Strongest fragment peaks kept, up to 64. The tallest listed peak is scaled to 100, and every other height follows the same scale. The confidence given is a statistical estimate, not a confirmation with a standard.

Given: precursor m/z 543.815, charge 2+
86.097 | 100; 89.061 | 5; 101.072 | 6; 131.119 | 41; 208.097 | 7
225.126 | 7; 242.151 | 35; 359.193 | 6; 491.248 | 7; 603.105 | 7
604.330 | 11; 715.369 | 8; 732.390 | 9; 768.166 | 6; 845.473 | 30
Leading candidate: LQLQLDQTK
Probability correct: 0.99
PTMs: none
Elemental formula: C47H83N13O16
Share of listed intensity explained: 77%
Bonds covered: 4 of 8
Species: Dictyostelium discoideum
Neutral mass: 1085.615 Da
Assignments: 86.097 (Imm-L/I); 101.072 (Imm-Q); 225.126 (b2-NH3); 242.151 (b2); 359.193 (y3-NH3); 491.248 (y4); 604.330 (y5); 715.369 (y6-NH3); 732.390 (y6); 845.473 (y7)

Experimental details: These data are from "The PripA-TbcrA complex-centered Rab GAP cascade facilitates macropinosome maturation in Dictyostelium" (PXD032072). Organism(s): Dictyostelium discoideum. Protein cleavage by trypsin. Acquisition details: instrument Q Exactive, fragmentation HCD.